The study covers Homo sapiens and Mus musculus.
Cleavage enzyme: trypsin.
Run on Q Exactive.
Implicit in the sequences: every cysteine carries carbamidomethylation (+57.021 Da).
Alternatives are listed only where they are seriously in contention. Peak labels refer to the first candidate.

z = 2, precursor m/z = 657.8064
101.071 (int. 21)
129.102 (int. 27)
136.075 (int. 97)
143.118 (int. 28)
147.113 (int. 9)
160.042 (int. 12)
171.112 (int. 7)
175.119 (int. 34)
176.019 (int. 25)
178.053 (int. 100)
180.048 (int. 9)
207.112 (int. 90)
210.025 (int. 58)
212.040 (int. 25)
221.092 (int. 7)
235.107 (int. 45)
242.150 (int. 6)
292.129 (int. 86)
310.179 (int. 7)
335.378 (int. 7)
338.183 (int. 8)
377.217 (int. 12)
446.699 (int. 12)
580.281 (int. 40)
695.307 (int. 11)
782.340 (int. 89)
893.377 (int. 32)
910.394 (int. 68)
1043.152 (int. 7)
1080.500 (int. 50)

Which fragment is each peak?
101.071 imm. Q
136.075 imm. Y
143.118 internal GL-CO
171.112 internal GL
175.119 y1
207.112 a2
221.092 internal YG
235.107 b2
242.150 internal LQ
292.129 b3
338.183 y2
446.699 y7-H2O²⁺
580.281 y4
695.307 y5
782.340 y6
893.377 y7-NH3
910.394 y7
1080.500 y9

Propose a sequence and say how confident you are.
1. AYGLQSDNQYR (prob. 99%)